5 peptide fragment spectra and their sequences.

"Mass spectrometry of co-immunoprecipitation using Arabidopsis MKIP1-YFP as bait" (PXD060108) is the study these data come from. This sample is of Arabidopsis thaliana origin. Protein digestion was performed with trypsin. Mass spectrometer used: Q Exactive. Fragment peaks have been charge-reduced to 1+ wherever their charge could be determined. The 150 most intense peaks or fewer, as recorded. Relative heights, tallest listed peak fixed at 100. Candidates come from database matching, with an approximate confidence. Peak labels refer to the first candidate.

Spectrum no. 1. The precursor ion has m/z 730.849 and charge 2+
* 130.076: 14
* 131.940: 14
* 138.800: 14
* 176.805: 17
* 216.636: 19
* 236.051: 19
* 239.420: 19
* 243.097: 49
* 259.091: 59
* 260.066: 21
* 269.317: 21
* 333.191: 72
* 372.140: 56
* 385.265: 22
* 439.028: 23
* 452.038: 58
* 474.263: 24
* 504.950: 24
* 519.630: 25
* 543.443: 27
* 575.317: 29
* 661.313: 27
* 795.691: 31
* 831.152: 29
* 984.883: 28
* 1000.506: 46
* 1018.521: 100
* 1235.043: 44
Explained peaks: y2 +WK at 333.19, y4 +EI at 575.32, y8 at 1018.52, b2 +[Acetyl]-AE at 243.10, b3 +E at 372.14, y8-18 at 1000.51
Shortlist:
* [Acetyl]-AEEADTNIEIWK 0.90
Modified residues: acetylation on the N-terminus | Chemical formula: C64H97N15O24 | Bond coverage: 5 of 11 | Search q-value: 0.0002 | Neutral mass: 1459.683 Da

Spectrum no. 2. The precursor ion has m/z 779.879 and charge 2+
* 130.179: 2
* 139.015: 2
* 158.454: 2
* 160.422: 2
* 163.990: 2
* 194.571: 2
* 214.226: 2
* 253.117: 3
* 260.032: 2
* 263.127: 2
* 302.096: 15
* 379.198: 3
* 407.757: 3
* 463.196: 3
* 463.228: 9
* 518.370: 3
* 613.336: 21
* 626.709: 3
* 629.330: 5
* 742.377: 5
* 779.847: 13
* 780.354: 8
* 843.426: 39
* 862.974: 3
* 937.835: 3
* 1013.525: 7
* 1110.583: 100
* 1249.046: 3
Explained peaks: y5 at 613.34, y6 +E at 742.38, y7 +T at 843.43, y9 +GI at 1013.53, y10 +P at 1110.58, y11^2 +F at 629.33, b3 +DGE at 302.10
Shortlist:
* DGEFPGITEPVNQR 0.90
Modified residues: none | Chemical formula: C67H103N19O24 | Bond coverage: 6 of 13 | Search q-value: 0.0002 | Neutral mass: 1557.743 Da

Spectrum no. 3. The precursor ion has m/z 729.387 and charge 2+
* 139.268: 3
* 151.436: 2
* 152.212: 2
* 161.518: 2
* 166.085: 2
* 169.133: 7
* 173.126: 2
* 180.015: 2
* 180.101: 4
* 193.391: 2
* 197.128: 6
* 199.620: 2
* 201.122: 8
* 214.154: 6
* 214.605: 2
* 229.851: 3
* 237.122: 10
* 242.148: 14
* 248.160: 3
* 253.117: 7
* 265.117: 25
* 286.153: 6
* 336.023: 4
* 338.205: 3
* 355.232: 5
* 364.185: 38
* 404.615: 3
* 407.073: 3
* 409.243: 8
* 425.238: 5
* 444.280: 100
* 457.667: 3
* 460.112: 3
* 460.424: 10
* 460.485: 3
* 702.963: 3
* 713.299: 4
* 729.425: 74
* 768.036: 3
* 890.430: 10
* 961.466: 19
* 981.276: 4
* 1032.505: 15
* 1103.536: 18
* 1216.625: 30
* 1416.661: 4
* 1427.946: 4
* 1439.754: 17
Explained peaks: y9 at 890.43, y10 +A at 961.47, y11 +A at 1032.51, y12 +A at 1103.54, y13 +L at 1216.63, b2 +QI at 242.15, b3 +L at 355.23, b3-17 at 338.21, b4-17 at 409.24, a2 at 214.15
Shortlist:
* QILAAASGALESNGR 0.90
Modified residues: none | Chemical formula: C60H104N20O22 | Bond coverage: 5 of 14 | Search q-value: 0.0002 | Neutral mass: 1456.759 Da

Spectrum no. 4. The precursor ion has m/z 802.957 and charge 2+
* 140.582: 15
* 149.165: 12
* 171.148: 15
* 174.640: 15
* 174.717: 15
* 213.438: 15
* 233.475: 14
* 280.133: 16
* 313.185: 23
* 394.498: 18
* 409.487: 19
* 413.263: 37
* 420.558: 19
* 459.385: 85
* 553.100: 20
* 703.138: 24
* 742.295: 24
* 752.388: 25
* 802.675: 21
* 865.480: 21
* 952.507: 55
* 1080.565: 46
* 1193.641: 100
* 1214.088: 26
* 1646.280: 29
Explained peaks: y6 at 752.39, y7 +L at 865.48, y8 +S at 952.51, y9 +Q at 1080.57, y10 +L at 1193.64, b3 +VVN at 313.19, a2 at 171.15
Shortlist:
* VVNVLQSLYEIATR 0.90
Modified residues: none | Chemical formula: C72H121N19O22 | Bond coverage: 6 of 13 | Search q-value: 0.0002 | Neutral mass: 1603.899 Da

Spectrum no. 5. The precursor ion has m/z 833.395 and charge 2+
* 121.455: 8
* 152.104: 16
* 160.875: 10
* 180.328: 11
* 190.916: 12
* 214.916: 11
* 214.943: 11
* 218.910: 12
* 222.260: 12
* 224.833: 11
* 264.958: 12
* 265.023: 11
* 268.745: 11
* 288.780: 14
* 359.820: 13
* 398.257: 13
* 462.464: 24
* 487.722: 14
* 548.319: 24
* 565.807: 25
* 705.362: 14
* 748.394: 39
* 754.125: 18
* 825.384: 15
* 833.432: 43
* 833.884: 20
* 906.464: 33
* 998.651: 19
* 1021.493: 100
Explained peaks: y4 at 548.32, y6 +AE at 748.39, y8 +SA at 906.46, y9 +D at 1021.49
Shortlist:
* GSDSANLDSAAEIM[Oxidation]IR 0.90
Modified residues: oxidation on M14 | Chemical formula: C66H112N20O28S | Bond coverage: 4 of 15 | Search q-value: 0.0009 | Neutral mass: 1664.775 Da